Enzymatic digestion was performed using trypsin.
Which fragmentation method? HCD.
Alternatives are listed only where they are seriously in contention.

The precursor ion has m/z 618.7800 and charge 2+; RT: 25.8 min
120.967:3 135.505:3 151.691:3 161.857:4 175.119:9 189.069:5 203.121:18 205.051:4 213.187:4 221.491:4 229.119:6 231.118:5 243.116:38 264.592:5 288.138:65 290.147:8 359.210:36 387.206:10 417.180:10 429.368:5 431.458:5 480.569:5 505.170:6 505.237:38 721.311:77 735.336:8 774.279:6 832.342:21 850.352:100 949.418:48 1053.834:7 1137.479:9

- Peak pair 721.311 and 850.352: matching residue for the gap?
  Taking the difference yields 129.041, in agreement with glutamate (E), residue mass 129.043.

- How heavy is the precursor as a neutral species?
  By the relation M = (m/z − 1.00728) × 2, M is 1235.545 Da.

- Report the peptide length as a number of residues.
  It has 11 residues.

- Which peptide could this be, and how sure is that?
  VGMVETN[+0.9840]SQDR (confidence 0.98)

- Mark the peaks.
  850.352 -> y7+ | 721.311 -> y6+ | 288.138 -> b3+ | 949.418 -> y8+ | 505.237 -> y4+ | 359.210 -> a4+ | 832.342 -> y7-H2O+ | 203.121 -> MV-CO internal | 417.180 -> GMVE internal | 387.206 -> b4+ | 1137.479 -> y10+ | 175.119 -> y1+ | 290.147 -> y2+ | 229.119 -> VE internal | 189.069 -> GM internal | 231.118 -> MV internal

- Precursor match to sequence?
  The calculated value is m/z 618.7799, and the resulting error is +0.2 ppm.

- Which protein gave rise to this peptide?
  Peptidyl-prolyl cis-trans isomerase-like 1 (PPIL1, Q9Y3C6), residues 142 to 152.

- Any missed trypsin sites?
  No missed cleavages.